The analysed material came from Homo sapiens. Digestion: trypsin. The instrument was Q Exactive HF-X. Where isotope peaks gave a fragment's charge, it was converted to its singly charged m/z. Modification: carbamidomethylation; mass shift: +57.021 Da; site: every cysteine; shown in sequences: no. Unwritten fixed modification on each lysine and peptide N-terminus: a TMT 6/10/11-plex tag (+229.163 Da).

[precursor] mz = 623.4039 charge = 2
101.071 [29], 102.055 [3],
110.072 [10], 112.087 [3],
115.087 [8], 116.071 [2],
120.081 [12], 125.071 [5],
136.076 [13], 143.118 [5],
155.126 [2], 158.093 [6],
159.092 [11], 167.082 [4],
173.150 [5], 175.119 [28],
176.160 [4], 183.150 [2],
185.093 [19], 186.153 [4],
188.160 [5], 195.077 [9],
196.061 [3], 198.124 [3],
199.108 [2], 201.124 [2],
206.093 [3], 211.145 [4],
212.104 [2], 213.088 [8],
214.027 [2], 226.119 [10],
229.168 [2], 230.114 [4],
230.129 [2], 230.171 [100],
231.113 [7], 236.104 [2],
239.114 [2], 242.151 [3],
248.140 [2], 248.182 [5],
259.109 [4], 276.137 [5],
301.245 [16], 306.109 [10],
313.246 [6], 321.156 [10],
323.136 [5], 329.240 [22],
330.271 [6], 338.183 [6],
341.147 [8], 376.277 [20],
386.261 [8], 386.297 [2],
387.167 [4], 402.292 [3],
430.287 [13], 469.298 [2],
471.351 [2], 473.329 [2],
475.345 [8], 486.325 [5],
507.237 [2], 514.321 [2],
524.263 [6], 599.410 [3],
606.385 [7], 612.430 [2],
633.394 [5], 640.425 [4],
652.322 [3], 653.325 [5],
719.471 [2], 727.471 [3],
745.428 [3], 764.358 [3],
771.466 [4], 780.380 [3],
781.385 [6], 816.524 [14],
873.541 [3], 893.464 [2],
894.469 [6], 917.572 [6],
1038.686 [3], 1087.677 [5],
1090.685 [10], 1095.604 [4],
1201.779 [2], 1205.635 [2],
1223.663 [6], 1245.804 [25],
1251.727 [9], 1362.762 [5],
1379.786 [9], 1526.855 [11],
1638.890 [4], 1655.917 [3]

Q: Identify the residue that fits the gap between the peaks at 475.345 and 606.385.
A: The gap comes to 131.040. The residue that fits is methionine (M), residue mass 131.040.

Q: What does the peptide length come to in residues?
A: Residues: 7.

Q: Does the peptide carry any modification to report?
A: None.

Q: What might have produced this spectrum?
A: VTPLMVK, very high, 99%

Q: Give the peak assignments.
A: 230.171 intact tag | 301.245 a1 | 329.240 b1 | 376.277 y1 | 402.292 a2 | 430.287 b2 | 475.345 y2 | 606.385 y3 | 612.430 a4 | 640.425 b4 | 719.471 y4 | 771.466 b5 | 816.524 y5 | 917.572 y6 | 1245.804 precursor

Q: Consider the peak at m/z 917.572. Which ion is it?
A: The peak at m/z 917.572 belongs to y6, i.e. the last 6 residues (TPLMVK), charge 1+.

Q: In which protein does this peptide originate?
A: Selenide, water dikinase 2 (SEPHS2, Q99611), residues 191 to 197.

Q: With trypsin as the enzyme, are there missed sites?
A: Missed cleavages: none.